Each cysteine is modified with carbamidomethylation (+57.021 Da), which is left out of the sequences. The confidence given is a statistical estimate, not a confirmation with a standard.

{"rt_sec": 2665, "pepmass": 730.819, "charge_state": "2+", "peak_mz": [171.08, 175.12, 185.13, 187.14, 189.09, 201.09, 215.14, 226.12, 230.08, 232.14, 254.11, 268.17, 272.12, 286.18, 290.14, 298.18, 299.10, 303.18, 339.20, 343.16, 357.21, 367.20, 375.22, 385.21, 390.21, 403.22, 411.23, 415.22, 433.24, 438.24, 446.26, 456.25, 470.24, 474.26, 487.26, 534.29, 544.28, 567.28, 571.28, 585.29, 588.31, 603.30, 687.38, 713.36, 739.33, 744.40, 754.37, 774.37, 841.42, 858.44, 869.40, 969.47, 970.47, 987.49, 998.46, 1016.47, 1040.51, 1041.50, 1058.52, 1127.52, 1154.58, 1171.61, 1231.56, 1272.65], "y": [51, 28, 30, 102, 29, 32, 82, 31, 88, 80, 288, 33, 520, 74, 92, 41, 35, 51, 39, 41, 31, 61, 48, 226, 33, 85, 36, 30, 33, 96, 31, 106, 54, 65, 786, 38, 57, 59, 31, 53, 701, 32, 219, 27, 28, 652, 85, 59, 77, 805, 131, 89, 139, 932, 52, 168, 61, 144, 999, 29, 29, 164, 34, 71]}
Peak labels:
433.24 → y5
534.29 → y6
754.37 → y8
869.40 → y9
1016.47 → y10
1231.56 → y12
230.08 → b2
998.46 → y10-H2O
299.10 → b3-H2O
Candidates:
#1 NDSQFDGYTSGAAK: strong, 90%
Modified residues: none | Elemental formula: C61H89N17O25 | Matched intensity: 7% | Backbone bonds with an ion: 6 of 13 | From protein: Long-chain-fatty-acid--CoA ligase FadD13 (fadD12, O06831) | Protein positions: 393-406 | Observed mass: 1459.623 Da
Probable co-eluting peptide: STTLAENGVTPSAGR (2+, m/z 730.87): y1 175.12, b2 189.09, y2 232.14, b3 290.14, y3 303.18, y4 390.21, b4 403.22, b5 474.26, y5 487.26, y6 588.31, b6 603.30, y7 687.38, y8 744.40, b8 774.37, y9 858.44, y10 987.49, y11 1058.52, y12 1171.61, y13 1272.65

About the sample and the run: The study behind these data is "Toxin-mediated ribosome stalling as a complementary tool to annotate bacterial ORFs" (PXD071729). The sample was sourced from Mycobacterium tuberculosis H37Rv. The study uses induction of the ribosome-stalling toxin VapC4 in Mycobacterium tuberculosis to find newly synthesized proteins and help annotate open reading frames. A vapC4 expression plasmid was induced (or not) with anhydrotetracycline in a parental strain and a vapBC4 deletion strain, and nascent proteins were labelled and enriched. Digestion was done with trypsin. Run on Orbitrap Eclipse.